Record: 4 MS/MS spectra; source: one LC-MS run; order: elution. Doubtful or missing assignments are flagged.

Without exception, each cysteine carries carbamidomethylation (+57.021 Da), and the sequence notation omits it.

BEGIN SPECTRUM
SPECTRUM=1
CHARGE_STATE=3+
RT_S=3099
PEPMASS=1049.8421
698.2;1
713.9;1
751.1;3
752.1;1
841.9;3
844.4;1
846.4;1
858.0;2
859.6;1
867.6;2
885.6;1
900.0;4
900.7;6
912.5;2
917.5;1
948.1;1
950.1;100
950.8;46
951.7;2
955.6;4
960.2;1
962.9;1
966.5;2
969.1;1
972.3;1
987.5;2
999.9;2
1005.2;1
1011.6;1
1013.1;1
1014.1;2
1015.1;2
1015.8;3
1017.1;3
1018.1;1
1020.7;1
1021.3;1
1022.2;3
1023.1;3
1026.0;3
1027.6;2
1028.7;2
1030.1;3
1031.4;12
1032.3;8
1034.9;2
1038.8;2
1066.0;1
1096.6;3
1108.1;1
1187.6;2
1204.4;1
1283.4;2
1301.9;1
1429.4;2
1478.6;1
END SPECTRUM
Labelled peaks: 900.7: y_7, 1015.8: b_16(2+), 1187.6: b_19(2+), 950.1: y_15-H2O(2+), 1014.1: y_16-H2O(2+)
Peptide: EQEAQESWLQARERECQSQEELLLR isolated at M+2
How sure: low
Precursor neutral mass: 3146.504 Da (M+2 peak)

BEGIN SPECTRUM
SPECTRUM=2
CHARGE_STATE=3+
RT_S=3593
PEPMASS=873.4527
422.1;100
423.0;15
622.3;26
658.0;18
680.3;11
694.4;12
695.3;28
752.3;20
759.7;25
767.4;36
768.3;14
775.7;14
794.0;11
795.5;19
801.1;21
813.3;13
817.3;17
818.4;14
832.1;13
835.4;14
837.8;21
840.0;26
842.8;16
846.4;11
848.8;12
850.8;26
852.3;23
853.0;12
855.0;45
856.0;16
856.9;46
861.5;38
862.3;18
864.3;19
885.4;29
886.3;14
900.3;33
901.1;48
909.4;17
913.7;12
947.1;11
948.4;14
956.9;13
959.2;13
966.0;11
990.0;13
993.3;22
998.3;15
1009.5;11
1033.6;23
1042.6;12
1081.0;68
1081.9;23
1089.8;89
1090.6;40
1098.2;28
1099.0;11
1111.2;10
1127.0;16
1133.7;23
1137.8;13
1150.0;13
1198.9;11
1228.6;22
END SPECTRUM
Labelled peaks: 422.1: y_3, 622.3: y_5, 993.3: y_9, 695.3: y_13(2+), 795.5: y_15(2+), 852.3: y_16(2+), 900.3: y_17(2+), 1042.6: b_20(2+), 1099.0: b_21(2+), 423.0: y_3 iso1
Peptide: (me2)-DVVM(ox)TQTPLSLPVSLGDQASISCR
How sure: very low
Precursor neutral mass: 2617.336 Da

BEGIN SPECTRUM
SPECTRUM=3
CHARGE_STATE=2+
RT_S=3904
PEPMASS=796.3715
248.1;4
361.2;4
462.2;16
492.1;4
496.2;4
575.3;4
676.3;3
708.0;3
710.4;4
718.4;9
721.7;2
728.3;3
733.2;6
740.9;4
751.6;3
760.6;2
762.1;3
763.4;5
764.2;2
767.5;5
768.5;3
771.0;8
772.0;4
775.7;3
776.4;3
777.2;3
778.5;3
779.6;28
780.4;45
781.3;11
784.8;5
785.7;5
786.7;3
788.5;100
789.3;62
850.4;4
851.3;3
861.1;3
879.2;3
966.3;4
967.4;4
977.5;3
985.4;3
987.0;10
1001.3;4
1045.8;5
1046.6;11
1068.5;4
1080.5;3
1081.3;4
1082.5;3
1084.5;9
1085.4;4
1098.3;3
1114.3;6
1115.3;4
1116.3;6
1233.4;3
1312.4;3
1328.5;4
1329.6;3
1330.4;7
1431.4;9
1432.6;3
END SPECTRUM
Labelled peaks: 1431.4: y_14, 767.5: y_7-H2O, 1432.6: y_14 iso1
Peptide: CAASSDTNSSTLLEK(+8)
How sure: very low
Precursor neutral mass: 1590.728 Da

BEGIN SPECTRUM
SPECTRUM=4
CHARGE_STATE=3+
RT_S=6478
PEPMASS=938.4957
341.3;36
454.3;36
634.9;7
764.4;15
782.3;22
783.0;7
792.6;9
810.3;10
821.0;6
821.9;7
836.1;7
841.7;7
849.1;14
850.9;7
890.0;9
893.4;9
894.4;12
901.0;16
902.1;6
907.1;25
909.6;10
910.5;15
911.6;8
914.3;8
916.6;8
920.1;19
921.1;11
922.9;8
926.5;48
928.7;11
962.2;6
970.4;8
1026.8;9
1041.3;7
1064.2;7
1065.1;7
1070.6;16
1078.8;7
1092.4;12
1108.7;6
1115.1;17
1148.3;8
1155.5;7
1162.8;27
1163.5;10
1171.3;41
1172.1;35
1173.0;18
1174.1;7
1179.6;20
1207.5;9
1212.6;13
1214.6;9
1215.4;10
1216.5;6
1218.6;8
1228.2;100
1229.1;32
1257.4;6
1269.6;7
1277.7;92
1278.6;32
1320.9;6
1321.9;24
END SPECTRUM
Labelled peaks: no ion series assigned
Peptide: unknown
Precursor neutral mass: 2812.465 Da

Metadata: Enzyme: trypsin. Peptides were fragmented with CID and the spectra were recorded on Orbitrap Fusion. Fragment masses are of low resolution, good to about 0.5 m/z.